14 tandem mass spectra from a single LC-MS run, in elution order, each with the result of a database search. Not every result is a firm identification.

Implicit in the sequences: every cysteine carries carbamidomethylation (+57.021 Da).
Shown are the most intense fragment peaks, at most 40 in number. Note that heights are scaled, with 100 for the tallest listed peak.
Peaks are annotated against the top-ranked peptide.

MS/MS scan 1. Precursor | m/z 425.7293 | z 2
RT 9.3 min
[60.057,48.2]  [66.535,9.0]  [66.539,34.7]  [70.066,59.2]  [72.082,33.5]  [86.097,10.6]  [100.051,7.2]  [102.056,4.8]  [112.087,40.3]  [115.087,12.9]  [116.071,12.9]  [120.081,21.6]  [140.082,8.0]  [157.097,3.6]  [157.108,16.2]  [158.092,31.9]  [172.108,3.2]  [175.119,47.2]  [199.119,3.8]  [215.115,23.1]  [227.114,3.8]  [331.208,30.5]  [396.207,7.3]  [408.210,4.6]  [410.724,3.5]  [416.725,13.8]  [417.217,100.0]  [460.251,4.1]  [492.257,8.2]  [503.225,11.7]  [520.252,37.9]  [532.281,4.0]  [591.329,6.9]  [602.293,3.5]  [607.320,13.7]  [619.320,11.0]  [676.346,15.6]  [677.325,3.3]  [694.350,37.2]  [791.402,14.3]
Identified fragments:
- immonium V, 72.08
- immonium E, 102.06
- immonium R-NH3, 112.09
- immonium F, 120.08
- internal-VG, 157.10
- y1-H2O+, 157.11
- y1-NH3+, 158.09
- y1+, 175.12
- y2-NH3+, 215.12
- b2-NH3+, 227.11
- y3+, 331.21
- precursor-H2O++, 416.73
- precursor-NH3++, 417.22
- y4+, 460.25
- a4+, 492.26
- b4-NH3+, 503.23
- b4+, 520.25
- a5+, 591.33
- b5-NH3+, 602.29
- y5+, 607.32
- b5+, 619.32
- b6+, 676.35
- y6-NH3+, 677.33
- y6+, 694.35
Match: RSFEVGR, 99%
Precursor error: -1.9 ppm
Protein match: Efflux transporter, HAE1 family, outer membrane efflux protein (MXAN_5030, Q1D2D8)
Protein's organism: Myxococcus xanthus

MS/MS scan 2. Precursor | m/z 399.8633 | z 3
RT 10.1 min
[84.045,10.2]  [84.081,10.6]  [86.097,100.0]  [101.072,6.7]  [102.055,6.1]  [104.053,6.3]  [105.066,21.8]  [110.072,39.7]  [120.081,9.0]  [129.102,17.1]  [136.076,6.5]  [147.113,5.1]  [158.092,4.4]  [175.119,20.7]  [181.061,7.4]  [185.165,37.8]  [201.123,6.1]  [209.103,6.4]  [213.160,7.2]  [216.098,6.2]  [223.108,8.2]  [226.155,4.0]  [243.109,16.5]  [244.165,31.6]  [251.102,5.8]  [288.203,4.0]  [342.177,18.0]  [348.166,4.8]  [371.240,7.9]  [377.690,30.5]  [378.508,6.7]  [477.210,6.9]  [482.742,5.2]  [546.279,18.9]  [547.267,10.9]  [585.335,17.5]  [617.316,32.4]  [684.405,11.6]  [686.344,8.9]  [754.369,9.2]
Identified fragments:
- immonium E-H2O, 84.05
- immonium Q, 101.07
- immonium E, 102.06
- immonium H, 110.07
- y1-NH3+, 158.09
- y1+, 175.12
- b2+, 216.10
- y6++, 377.69
- y8-H2O++, 482.74
- y4+, 546.28
- y9-NH3++, 547.27
- y5+, 617.32
- y6+, 754.37
Match: SQEVHAGQWR, 99%
Precursor error: -0.5 ppm
Protein match: D-3-phosphoglycerate dehydrogenase (serA, Q1CYP3)
Protein's organism: Myxococcus xanthus

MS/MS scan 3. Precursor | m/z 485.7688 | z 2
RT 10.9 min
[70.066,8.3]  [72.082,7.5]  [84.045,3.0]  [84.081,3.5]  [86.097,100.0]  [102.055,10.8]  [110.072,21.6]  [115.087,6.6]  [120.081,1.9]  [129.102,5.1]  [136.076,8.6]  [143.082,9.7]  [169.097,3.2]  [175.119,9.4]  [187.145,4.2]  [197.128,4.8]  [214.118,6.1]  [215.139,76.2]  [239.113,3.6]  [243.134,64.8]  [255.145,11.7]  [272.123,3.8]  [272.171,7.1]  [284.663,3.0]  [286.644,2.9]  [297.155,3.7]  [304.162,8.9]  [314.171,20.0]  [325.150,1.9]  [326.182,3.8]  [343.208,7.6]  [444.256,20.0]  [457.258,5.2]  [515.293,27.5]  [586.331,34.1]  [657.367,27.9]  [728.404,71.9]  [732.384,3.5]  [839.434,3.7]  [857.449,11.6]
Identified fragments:
- immonium P, 70.07
- immonium E-H2O, 84.05
- immonium L/I, 86.10
- immonium E, 102.06
- internal-AA-CO, 115.09
- internal-AA, 143.08
- internal-AP, 169.10
- y1+, 175.12
- internal-AAA, 214.12
- a2+, 215.14
- b2+, 243.13
- y2-NH3+, 255.15
- internal-EAA, 272.12
- y2+, 272.17
- y6-H2O++, 284.66
- b3+, 314.17
- y3-NH3+, 326.18
- y3+, 343.21
- y4+, 444.26
- y5+, 515.29
- y6+, 586.33
- y7+, 657.37
- y8+, 728.40
- y9-H2O+, 839.43
- y9+, 857.45
Match: LEAAAATAPR, 99%
Precursor error: -1.3 ppm
Protein match: Lipoprotein (MXAN_3579, Q1D6F4)
Protein's organism: Myxococcus xanthus

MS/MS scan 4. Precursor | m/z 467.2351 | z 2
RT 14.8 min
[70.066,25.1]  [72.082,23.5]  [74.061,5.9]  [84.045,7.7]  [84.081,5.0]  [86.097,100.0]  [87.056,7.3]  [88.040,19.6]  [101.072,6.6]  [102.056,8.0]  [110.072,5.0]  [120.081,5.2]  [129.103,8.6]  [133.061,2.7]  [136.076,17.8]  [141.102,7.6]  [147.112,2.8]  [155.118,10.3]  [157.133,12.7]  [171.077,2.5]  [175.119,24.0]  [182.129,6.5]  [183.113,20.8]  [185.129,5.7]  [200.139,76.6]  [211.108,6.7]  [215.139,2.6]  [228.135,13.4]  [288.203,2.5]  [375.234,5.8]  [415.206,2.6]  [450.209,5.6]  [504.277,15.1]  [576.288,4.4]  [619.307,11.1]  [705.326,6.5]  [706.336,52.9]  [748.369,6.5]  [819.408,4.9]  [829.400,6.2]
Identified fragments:
- immonium E-H2O, 84.05
- immonium L/I, 86.10
- a1+, 87.06
- immonium D, 88.04
- immonium E, 102.06
- y1+, 175.12
- a2+, 200.14
- b2-NH3+, 211.11
- b2+, 228.14
- y2+, 288.20
- y3+, 375.23
- y4+, 504.28
- y5+, 619.31
- y6+, 706.34
Match: NLSDESLR, 99%
Precursor error: -0.7 ppm
Protein match: Peptidase, M19 (Membrane dipeptidase) family (MXAN_3273, Q1D7A1)
Protein's organism: Myxococcus xanthus

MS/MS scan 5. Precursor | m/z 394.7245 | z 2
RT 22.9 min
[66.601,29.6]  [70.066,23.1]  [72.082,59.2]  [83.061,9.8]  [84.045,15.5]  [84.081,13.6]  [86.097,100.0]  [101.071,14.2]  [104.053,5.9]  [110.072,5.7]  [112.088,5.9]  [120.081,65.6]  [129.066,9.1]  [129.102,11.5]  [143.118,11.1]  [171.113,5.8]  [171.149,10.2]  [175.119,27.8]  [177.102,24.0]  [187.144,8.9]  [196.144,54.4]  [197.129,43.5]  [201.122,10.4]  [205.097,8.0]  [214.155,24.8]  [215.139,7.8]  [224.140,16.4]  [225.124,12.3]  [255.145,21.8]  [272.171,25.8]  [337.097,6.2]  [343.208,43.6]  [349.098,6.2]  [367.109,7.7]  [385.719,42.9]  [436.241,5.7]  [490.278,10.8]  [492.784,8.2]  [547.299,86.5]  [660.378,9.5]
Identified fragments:
- immonium P, 70.07
- immonium Q-NH3, 84.05
- immonium L/I, 86.10
- a1+, 101.07
- immonium R-NH3, 112.09
- immonium F, 120.08
- internal-LG-CO, 143.12
- internal-LG, 171.11
- y1+, 175.12
- internal-GF-CO, 177.10
- internal-GF, 205.10
- a2+, 214.16
- b2-H2O+, 224.14
- b2-NH3+, 225.12
- y2-NH3+, 255.15
- y2+, 272.17
- y3+, 343.21
- precursor-H2O++, 385.72
- y4+, 490.28
- y5+, 547.30
- y6+, 660.38
Match: QLGFAPR, 99%
Precursor error: +0.5 ppm
Protein match: Aminopeptidase (MXAN_7158, Q1CWF2)
Protein's organism: Myxococcus xanthus

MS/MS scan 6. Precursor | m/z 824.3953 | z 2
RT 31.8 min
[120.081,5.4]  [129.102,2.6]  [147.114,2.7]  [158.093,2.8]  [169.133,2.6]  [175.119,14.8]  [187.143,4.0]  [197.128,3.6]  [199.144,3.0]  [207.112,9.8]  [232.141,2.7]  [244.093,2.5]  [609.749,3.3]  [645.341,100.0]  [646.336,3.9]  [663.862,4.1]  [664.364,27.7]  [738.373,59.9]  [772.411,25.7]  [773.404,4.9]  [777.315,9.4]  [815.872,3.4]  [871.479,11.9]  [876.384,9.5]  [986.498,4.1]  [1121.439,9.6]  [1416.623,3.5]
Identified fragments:
- immonium F, 120.08
- y1-NH3+, 158.09
- internal-VP-CO, 169.13
- y1+, 175.12
- internal-VP, 197.13
- y2+, 232.14
- b3+, 244.09
- y11++, 645.34
- y13++, 738.37
- y7+, 772.41
- b7+, 777.32
- y8+, 871.48
- b8+, 876.38
- y9+, 986.50
Match: GDADFRDVPPAFQGR, 99%
Precursor error: -2.5 ppm
Protein match: Outer membrane protein P1 (MXAN_7040, Q1CWS0)
Protein's organism: Myxococcus xanthus

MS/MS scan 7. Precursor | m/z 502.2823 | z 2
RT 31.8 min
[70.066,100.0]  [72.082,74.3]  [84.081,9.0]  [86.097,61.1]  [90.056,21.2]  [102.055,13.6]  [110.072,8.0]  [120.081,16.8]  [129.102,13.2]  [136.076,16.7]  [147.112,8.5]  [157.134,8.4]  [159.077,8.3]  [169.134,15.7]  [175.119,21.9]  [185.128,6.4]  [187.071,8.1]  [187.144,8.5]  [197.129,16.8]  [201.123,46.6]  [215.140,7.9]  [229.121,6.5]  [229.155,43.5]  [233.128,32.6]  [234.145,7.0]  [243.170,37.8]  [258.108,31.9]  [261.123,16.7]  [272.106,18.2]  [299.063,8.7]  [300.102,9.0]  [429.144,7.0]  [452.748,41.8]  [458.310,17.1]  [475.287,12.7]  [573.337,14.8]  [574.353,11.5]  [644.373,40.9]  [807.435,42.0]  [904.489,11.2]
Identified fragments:
- immonium P, 70.07
- immonium V, 72.08
- immonium L/I, 86.10
- immonium Y, 136.08
- internal-AD-CO, 159.08
- a2+, 169.13
- y1+, 175.12
- internal-AD, 187.07
- b2+, 197.13
- internal-PY-CO, 233.13
- internal-ADA, 258.11
- internal-PY, 261.12
- y8++, 452.75
- y4+, 458.31
- y5+, 573.34
- y6+, 644.37
- y7+, 807.44
- y8+, 904.49
Match: VPYADAVLR, 99%
Precursor error: +0.2 ppm
Protein match: Class I glutamine amidotransferase family protein (MXAN_5086, Q1D283)
Protein's organism: Myxococcus xanthus

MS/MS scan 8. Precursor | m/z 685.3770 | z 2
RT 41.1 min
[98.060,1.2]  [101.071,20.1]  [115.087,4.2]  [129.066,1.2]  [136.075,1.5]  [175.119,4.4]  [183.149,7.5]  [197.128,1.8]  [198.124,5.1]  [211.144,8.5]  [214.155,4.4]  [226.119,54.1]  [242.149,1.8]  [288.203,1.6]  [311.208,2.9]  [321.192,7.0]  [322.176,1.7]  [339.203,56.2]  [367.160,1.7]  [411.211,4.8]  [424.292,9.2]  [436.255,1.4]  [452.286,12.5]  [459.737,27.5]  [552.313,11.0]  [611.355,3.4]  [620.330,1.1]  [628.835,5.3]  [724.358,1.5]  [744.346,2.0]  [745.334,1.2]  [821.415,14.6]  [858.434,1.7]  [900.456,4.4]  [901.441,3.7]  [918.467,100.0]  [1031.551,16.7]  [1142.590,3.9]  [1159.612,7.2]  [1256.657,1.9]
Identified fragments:
- immonium Q, 101.07
- immonium Y, 136.08
- y1+, 175.12
- a2+, 183.15
- internal-PQ-CO, 198.12
- b2+, 211.14
- internal-QL-CO, 214.16
- internal-PQ, 226.12
- internal-QL, 242.15
- y2+, 288.20
- a3+, 311.21
- b3-H2O+, 321.19
- b3-NH3+, 322.18
- b3+, 339.20
- internal-PPGD, 367.16
- y7++, 411.21
- a4+, 424.29
- internal-PQLP, 436.26
- b4+, 452.29
- y8++, 459.74
- y4+, 552.31
- y11++, 628.84
- y6+, 724.36
- y7+, 821.42
- y8-H2O+, 900.46
- y8-NH3+, 901.44
- y8+, 918.47
- y9+, 1031.55
- y10-NH3+, 1142.59
- y10+, 1159.61
- y11+, 1256.66
Match: IPQLPPGDYTLR, 99%
Precursor error: -0.5 ppm

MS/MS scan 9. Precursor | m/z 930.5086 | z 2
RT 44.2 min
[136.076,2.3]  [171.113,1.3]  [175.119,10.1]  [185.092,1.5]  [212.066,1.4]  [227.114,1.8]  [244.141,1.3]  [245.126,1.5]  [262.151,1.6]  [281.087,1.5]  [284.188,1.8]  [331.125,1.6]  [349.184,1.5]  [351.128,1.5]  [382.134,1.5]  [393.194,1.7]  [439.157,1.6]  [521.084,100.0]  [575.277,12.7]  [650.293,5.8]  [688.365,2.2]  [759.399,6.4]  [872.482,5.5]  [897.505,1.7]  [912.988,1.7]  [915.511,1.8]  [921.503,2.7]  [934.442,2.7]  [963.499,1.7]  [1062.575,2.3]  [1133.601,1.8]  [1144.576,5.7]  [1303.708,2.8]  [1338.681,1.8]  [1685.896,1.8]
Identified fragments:
- y1+, 175.12
- b2-NH3+, 227.11
- b2+, 244.14
- y2-NH3+, 245.13
- y2+, 262.15
- y8+, 759.40
- b9+, 897.51
- precursor-H2O++, 921.50
- y10+, 963.50
- y11+, 1062.58
- y12+, 1133.60
- y14+, 1303.71
- b18+, 1685.90
Match: SREALGLAVGFGNAVGVSR, 90%
Precursor error: +0.7 ppm
Protein match: Efflux transporter, HAE1 family, outer membrane efflux protein (MXAN_5030, Q1D2D8)
Protein's organism: Myxococcus xanthus

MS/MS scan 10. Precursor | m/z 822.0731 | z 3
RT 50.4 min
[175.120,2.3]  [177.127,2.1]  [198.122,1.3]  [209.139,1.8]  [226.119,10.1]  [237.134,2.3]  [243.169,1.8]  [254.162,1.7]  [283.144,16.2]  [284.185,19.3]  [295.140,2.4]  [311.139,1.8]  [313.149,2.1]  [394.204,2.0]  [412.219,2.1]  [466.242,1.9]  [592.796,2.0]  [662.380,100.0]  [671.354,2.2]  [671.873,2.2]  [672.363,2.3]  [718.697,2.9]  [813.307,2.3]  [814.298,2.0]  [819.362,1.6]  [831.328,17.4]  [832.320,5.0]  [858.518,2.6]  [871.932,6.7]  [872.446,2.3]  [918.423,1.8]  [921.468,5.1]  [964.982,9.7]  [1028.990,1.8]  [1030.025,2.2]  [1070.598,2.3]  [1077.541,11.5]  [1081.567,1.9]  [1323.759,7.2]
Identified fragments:
- y1+, 175.12
- internal-PQ-CO, 198.12
- internal-PQ, 226.12
- internal-PR, 254.16
- a2+, 283.14
- internal-PQS-H2O, 295.14
- b2+, 311.14
- internal-PQS, 313.15
- internal-PQSV, 412.22
- internal-DPRP, 466.24
- y11++, 662.38
- y19+++, 718.70
- y7+, 858.52
- y15++, 871.93
- y16++, 921.47
- y17++, 964.98
- y9+, 1070.60
- y19++, 1077.54
- y11+, 1323.76
Match: YFPQSVCSGDPRPDSVVLWVR, 90%
Precursor error: -1.2 ppm
Protein match: Alkaline phosphatase (MXAN_1389, Q1DCH7)
Protein's organism: Myxococcus xanthus

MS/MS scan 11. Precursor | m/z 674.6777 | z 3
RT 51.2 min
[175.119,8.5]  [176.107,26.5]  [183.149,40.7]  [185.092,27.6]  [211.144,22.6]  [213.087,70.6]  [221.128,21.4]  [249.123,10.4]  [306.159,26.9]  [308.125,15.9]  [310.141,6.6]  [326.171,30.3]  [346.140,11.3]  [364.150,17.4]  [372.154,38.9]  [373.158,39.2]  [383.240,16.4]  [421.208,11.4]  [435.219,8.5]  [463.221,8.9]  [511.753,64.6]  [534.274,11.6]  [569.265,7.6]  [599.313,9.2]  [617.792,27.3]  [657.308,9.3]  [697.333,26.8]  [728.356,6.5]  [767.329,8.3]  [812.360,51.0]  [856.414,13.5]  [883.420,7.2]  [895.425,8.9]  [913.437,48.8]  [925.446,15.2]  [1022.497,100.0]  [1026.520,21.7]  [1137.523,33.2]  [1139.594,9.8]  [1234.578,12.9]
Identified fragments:
- a2+, 221.13
- b2+, 249.12
- internal-SGY, 308.13
- b3-H2O+, 346.14
- b3+, 364.15
- y3+, 383.24
- internal-ISGY, 421.21
- b4+, 463.22
- y5+, 599.31
- y6+, 728.36
- y8+, 856.41
- b8+, 883.42
- y9-H2O+, 895.43
- y9+, 913.44
- y10+, 1026.52
- y11+, 1139.59
Match: FTDVISGYLLGGAETDHVK, 99%
Precursor error: +0.3 ppm
Protein match: DUF481 domain-containing protein (MXAN_6090, Q1CZE8)
Protein's organism: Myxococcus xanthus
Likely interfering peptide: IPDPIDYVEMR (2+), giving y1+ 175.12, b2+ 211.14, y2+ 306.16, b3+ 326.17, y4+ 534.27, y5+ 697.33, y6+ 812.36, y7+ 925.45, y8+ 1022.50, y9+ 1137.52, y10+ 1234.58

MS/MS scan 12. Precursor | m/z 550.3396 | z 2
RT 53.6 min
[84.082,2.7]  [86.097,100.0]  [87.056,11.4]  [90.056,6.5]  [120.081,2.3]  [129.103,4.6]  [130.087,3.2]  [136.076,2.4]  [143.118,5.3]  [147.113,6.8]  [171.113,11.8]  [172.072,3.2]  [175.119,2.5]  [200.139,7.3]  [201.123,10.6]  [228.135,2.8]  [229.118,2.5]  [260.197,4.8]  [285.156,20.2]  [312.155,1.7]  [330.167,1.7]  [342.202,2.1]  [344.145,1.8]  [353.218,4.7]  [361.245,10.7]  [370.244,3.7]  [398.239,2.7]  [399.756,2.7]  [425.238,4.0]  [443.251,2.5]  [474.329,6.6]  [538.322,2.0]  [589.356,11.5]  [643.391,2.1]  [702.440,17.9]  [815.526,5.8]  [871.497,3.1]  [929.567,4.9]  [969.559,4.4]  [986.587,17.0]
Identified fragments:
- immonium K-NH3, 84.08
- immonium L/I, 86.10
- immonium N, 87.06
- y1-H2O+, 129.10
- y1-NH3+, 130.09
- a2+, 143.12
- y1+, 147.11
- b2+, 171.11
- internal-GN, 172.07
- internal-NL-CO, 200.14
- internal-LD-CO, 201.12
- internal-NL, 228.14
- internal-LD, 229.12
- y2+, 260.20
- b3+, 285.16
- internal-DIT-H2O, 312.16
- internal-DIT, 330.17
- internal-LLD, 342.20
- y3+, 361.25
- a4+, 370.24
- b4+, 398.24
- y7-NH3++, 399.76
- internal-LDIT, 443.25
- y4+, 474.33
- y5+, 589.36
- y6+, 702.44
- y7+, 815.53
- y8+, 929.57
- y9-NH3+, 969.56
- y9+, 986.59
Match: IGNLLDITLK, 99%
Precursor error: -0.2 ppm
Protein match: DNA-directed RNA polymerase subunit beta' (rpoC, Q1D7U2)
Protein's organism: Myxococcus xanthus

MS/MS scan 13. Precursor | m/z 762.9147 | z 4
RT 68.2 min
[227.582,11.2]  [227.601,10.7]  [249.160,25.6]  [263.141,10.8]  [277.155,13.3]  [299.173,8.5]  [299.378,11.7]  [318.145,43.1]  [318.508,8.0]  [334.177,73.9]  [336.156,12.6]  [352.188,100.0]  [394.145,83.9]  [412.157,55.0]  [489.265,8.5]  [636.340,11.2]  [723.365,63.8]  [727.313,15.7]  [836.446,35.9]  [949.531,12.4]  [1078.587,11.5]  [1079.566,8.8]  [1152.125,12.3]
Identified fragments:
- internal-LNA, 299.17
- b3-H2O+, 318.15
- b3+, 336.16
- y4+, 489.27
- y5+, 636.34
- y6+, 723.37
- y7+, 836.45
- y8+, 949.53
- y9+, 1078.59
Match: ATYLLNALGTHVFKAGVDVELLSFDQVK, 90%
Precursor error: -1.1 ppm

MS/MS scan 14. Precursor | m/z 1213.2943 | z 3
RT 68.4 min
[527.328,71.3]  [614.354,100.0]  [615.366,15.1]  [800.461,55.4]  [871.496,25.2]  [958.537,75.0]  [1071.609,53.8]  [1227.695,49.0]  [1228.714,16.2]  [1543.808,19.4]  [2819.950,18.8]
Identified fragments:
- y5+, 527.33
- y6+, 614.35
- y8+, 800.46
- y9+, 871.50
- y10+, 958.54
- y11+, 1071.61
- y13+, 1227.70
- y16+, 1543.81
Match: LAAAGAGTLNTSQFSYVGQSLGGMQGVLSASVSPVVGR, 60%

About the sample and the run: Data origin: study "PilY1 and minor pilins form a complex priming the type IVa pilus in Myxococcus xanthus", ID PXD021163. Origin (species): Myxococcus xanthus DK 1622. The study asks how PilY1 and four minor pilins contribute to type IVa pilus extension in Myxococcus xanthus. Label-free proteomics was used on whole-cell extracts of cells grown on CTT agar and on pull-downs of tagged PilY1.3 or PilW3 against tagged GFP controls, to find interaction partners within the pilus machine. The enzyme used for digestion was trypsin. The mass spectrometer used for acquisition was Q Exactive.